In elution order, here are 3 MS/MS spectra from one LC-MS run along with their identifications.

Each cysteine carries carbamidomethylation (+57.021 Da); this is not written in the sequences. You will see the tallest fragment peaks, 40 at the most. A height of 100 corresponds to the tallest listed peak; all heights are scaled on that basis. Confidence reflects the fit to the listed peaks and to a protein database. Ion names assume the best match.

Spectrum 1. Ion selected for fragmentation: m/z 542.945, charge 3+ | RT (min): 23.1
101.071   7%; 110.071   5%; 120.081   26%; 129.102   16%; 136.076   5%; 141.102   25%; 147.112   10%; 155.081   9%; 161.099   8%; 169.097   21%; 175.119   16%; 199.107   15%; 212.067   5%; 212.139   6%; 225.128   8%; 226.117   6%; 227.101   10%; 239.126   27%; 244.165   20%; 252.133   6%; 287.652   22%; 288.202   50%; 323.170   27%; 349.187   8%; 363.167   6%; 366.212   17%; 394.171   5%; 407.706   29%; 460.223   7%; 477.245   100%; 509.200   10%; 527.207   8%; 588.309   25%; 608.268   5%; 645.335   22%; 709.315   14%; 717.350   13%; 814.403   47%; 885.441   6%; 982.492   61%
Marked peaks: y1 +R at 175.119; y2 +L at 288.202; y5 +GQD at 588.309; y6 +E at 717.350; y7 +P at 814.403; y7 2+ at 407.706; y8 +A at 885.441; y9 +P at 982.492; b2 +PG at 155.081; b3 +P at 252.133; b4 +P at 349.187; b5 +Q at 477.245; b7 +PA at 645.335; int PA-CO at 141.102; int PA at 169.097; int PE-CO at 199.107; int PQ at 226.117; int PE at 227.101; int PPQ at 323.170; int PEGQD at 527.207; immonium Q at 101.071
Best match: PGPPQPAPAPEGQDLR
Confidence in the match: near certain, 99%
Runners-up: n/a
Formula: C71H111N21O23
Organism: Homo sapiens

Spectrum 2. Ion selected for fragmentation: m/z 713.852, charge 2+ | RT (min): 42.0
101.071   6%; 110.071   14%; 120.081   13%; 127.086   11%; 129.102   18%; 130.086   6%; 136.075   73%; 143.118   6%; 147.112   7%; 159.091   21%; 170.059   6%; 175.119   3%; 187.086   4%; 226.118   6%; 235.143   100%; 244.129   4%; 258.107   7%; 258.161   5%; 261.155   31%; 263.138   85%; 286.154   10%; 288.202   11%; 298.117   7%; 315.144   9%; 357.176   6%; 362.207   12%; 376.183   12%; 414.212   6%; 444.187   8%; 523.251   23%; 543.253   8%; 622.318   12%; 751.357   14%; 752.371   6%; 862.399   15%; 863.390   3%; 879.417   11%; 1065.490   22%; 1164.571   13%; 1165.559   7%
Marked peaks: y1 +K at 147.112; y2 +N at 261.155; y3 +D at 376.183; y4 +F at 523.251; y5 +V at 622.318; y6 +E at 751.357; y7 +Q at 879.417; y8 +W at 1065.490; y9 +V at 1164.571; b2 +YV at 263.138; b3 +V at 362.207; y1-H2O at 129.102; y1-NH3 at 130.086; y2-NH3 at 244.129; y7-NH3 at 862.399; a2 at 235.143; int QE at 258.107; int VW-CO at 258.161; int VW at 286.154; int WQ at 315.144; int QEV at 357.176; int VWQ at 414.212; int WQE at 444.187; int VWQE at 543.253; immonium Q at 101.071; immonium F at 120.081; immonium Y at 136.075; immonium W at 159.091
Best match: YVVWQEVFDNK
Confidence in the match: near certain, 99%
Runners-up: n/a
Formula: C68H95N15O19
Organism: Homo sapiens

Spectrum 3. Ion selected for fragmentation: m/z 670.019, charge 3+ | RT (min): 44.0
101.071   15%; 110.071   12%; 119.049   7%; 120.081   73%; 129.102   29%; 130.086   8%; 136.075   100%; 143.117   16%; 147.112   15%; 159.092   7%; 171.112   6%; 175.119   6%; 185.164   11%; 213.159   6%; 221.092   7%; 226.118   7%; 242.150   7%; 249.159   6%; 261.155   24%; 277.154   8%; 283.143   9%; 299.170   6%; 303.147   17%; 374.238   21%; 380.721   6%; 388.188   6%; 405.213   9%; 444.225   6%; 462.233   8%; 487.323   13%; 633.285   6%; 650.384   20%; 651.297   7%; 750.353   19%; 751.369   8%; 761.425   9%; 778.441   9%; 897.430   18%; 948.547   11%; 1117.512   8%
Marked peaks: y1 +K at 147.112; y2 +N at 261.155; y3 +L at 374.238; y4 +I at 487.323; y5 +Y at 650.384; y6 +Q at 778.441; y8 +GL at 948.547; b5 at 651.297; b7 +VF at 897.430; b9 +YG at 1117.512; y1-H2O at 129.102; y1-NH3 at 130.086; b5-H2O at 633.285; int GL-CO at 143.117; int GL at 171.112; int YG at 221.092; int LQ at 242.150; int YI-CO at 249.159; int YI at 277.154; int GLQ at 299.170; int LQY at 405.213; int YGLQ at 462.233; immonium Q at 101.071; immonium F at 120.081; immonium Y at 136.075
Best match: KYEETVFYGLQYILNK
Confidence in the match: near certain, 99%
Runners-up: n/a
Formula: C96H142N20O27
Organism: Homo sapiens

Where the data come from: Sample from Homo sapiens. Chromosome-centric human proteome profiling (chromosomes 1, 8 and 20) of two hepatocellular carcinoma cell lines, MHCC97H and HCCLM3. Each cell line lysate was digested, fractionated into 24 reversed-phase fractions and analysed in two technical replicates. Fragmentation: HCD.